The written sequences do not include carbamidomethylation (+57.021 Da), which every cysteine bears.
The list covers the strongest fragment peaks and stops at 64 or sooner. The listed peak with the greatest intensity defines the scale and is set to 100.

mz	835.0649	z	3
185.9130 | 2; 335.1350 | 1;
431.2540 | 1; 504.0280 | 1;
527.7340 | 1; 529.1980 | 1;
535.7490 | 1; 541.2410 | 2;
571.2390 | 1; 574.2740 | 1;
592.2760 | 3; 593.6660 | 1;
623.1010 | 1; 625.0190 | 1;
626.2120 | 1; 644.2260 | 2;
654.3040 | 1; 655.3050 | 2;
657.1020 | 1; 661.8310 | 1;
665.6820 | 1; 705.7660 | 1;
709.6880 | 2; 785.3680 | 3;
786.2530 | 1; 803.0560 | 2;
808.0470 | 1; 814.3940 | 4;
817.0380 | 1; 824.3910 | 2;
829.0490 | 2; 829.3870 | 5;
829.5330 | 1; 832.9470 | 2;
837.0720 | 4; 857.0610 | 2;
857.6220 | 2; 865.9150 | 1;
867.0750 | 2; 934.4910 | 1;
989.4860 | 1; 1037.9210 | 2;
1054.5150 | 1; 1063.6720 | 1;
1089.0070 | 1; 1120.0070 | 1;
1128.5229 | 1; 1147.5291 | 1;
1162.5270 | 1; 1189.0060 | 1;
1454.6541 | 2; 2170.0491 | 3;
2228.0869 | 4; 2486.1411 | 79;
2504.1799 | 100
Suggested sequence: QM[Oxidation]GGHFVTHSLNEDGSWKDLTK 60%
Observed mass: 2502.173 Da
Explained peaks:
- b_12-H2O²⁺, 654.30
- parent-H2O³⁺, 829.05
- parent-NH3³⁺, 829.39
- y_15²⁺, 865.92
- y_8, 934.49
- b_20-NH3²⁺, 1120.01
- b_20²⁺, 1128.52
- b_13, 1454.65
- y_20, 2228.09

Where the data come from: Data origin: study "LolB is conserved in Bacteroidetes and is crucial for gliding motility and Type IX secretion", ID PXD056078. In terms of species, the sample is from Flavobacterium johnsoniae. Protein digestion was performed with trypsin. Measured on timsTOF Pro.